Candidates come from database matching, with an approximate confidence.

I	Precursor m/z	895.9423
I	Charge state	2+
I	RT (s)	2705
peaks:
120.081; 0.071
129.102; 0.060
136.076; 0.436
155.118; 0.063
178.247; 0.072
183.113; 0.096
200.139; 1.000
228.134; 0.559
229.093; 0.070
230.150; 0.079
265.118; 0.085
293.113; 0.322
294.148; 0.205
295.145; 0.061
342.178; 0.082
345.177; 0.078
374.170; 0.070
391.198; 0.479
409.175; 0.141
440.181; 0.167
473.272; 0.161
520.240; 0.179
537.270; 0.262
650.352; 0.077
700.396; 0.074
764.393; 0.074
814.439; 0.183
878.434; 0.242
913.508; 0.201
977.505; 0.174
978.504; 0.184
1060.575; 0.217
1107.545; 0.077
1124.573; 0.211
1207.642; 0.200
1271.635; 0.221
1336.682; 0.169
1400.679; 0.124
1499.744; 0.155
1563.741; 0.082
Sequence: not identified
Observed mass: 1789.870 Da

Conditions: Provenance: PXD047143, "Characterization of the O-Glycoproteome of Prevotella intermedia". The sample under study is from Prevotella intermedia ATCC 25611 = DSM 20706. Conditions of this sample: strain: ATCC 25611. Enzyme used for proteolysis: trypsin. Data were collected on Orbitrap Fusion Lumos.